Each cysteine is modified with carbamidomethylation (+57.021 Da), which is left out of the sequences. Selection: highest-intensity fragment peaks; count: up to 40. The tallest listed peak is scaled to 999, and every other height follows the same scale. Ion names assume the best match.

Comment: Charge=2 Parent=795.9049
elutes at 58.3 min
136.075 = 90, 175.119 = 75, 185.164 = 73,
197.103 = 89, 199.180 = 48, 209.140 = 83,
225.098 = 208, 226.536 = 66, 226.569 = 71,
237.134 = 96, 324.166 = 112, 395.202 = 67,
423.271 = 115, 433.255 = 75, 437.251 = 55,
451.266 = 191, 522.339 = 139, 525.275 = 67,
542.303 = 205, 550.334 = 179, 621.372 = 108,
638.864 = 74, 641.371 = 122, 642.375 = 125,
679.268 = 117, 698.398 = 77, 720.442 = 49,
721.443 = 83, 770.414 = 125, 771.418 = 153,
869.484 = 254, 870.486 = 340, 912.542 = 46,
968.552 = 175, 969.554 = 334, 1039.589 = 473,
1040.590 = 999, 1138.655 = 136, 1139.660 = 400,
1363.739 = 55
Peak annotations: y6 679.268, b6 698.398, b8 +LT 912.542, a2 185.164, imm. Y 136.075
Suggested sequence: LVDEKILTPGDNYN, 0.50
Precursor neutral mass: 1589.795 Da

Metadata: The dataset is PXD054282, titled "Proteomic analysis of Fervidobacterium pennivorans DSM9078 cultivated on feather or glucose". Source organism: Fervidobacterium pennivorans DSM 9078. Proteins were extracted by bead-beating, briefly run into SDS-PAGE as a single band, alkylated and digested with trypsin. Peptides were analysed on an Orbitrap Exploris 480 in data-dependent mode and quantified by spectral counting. Sample details: strain: DSM 9078; genome: CP003260. The protein sample was treated with trypsin for digestion. MS used: Orbitrap Exploris 480.